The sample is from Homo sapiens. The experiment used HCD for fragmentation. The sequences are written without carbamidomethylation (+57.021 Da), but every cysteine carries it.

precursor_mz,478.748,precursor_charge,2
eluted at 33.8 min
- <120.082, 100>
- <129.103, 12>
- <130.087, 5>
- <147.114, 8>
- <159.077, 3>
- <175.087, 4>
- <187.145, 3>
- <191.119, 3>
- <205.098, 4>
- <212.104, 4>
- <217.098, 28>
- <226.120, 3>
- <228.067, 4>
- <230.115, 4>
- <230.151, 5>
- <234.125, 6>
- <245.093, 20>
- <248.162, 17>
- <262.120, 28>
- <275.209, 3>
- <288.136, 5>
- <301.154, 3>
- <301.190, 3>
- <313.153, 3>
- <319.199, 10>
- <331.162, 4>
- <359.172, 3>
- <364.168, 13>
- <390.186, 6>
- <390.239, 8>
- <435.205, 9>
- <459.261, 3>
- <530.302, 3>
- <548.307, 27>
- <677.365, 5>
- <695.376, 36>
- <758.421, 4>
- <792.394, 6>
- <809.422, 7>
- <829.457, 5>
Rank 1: FNFASAATK (very strong)
Modifications: none
Explained intensity: 76%
Bonds covered: 7 of 8
Protein: Synapse-associated protein 1 (SYAP1, Q96A49)
Residues: 62-70
Taxon: Homo sapiens
Annotated peaks:
- immonium F, 120.082
- y1-H2O, 129.103
- y1-NH3, 130.087
- y1, 147.114
- int AS, 159.077
- int ASA-H2O, 212.104
- int ASA, 230.115
- y2-H2O, 230.151
- a2, 234.125
- b2-NH3, 245.093
- y2, 248.162
- b2, 262.120
- int ASAA, 301.154
- y3-H2O, 301.190
- y3, 319.199
- int SAAT, 331.162
- y4, 390.239
- y5-H2O, 459.261
- y6, 548.307
- y7-H2O, 677.365
- y7, 695.376
- y8-NH3, 792.394
- y8, 809.422